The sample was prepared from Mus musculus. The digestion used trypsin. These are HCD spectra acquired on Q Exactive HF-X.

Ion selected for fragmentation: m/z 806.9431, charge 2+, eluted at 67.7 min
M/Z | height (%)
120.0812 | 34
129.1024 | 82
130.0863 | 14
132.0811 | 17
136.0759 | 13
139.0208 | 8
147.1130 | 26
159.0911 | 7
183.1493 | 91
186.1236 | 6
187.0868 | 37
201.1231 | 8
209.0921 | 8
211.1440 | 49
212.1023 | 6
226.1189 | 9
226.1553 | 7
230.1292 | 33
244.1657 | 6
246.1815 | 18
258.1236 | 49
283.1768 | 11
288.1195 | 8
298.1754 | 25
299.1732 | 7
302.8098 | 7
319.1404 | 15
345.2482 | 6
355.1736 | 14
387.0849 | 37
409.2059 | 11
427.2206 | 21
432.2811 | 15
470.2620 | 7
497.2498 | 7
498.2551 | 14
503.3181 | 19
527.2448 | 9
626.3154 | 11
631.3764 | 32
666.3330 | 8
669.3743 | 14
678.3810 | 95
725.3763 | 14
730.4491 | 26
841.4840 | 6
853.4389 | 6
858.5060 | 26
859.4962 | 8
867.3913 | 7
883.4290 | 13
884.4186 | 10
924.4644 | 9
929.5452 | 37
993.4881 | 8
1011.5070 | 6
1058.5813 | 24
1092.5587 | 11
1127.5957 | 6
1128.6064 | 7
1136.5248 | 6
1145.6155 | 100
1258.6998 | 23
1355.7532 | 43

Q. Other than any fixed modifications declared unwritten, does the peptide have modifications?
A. No modification to report.

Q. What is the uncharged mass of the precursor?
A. Result 1611.872 Da; calc: (m/z − 1.00728) × 2.

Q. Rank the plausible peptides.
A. AWPLSEAQVQASVVK
Conf.: probable

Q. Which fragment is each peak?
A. 129.1024: y1-H2O, 130.0863: y1-NH3, 147.1130: y1, 159.0911: immonium W, 183.1493: PL-CO internal, 201.1231: LS internal, 211.1440: PL internal, 230.1292: a2, 246.1815: y2, 258.1236: b2, 288.1195: SEA internal, 298.1754: PLS internal, 299.1732: AQV internal, 345.2482: y3, 355.1736: b3, 427.2206: PLSE internal, 432.2811: y4, 498.2551: PLSEA internal, 503.3181: y5, 626.3154: PLSEAQ internal, 631.3764: y6, 669.3743: y13-H2O++, 678.3810: y13++, 730.4491: y7, 841.4840: y8-NH3, 858.5060: y8, 883.4290: b8, 929.5452: y9, 1058.5813: y10, 1092.5587: b10-H2O, 1127.5957: y11-H2O, 1128.6064: y11-H2O isotope, 1145.6155: y11, 1258.6998: y12, 1355.7532: y13